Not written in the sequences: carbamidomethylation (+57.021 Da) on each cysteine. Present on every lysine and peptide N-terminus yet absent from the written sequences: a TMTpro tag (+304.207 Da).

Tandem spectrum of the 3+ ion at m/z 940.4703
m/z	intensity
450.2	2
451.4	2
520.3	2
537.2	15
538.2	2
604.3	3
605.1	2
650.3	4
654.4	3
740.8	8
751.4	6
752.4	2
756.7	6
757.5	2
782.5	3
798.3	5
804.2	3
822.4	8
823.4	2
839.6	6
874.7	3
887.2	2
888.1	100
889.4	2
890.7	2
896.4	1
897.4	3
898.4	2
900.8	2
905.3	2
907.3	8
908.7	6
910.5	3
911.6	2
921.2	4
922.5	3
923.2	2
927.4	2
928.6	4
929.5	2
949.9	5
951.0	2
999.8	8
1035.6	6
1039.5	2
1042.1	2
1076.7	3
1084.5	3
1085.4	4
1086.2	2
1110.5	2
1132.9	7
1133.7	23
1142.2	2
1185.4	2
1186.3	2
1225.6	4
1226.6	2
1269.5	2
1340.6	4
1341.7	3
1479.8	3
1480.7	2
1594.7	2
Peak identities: 450.2 y3, 537.2 y4, 538.2 y4 13C, 650.3 y5, 654.4 b3, 751.4 y6, 752.4 y6 13C, 782.5 b4, 910.5 a6, 949.9 b14(2+), 1039.5 b7, 1084.5 y9, 1085.4 b17(2+), 1225.6 b8, 1226.6 b8 13C, 1340.6 b9, 1341.7 b9 13C, 1479.8 y13, 1480.7 y13 13C, 1594.7 y14
What it could be: {"SYVQGVTWDPLGQYVATLSCDR": "99%"}
PTMs: only the fixed ones; Chemical formula: C119[13C]7H192N30[15N]2O39S; Theoretical neutral mass: 2818.3921 Da; Explained intensity: 22%; Cleavages seen: 11 of 21; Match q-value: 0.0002; From protein: Chromatin assembly factor 1 subunit B (CHAF1B, Q13112); Observed mass: 2818.389 Da; Residues the ladder does not order: S1-V3, G5-T7, P10-Q13, V15-A16, C20-R22

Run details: The sample analysed here came from Homo sapiens. The protease used was trypsin. Acquired on Orbitrap Fusion Lumos with CID. Fragment masses are of low resolution, good to about 0.5 m/z.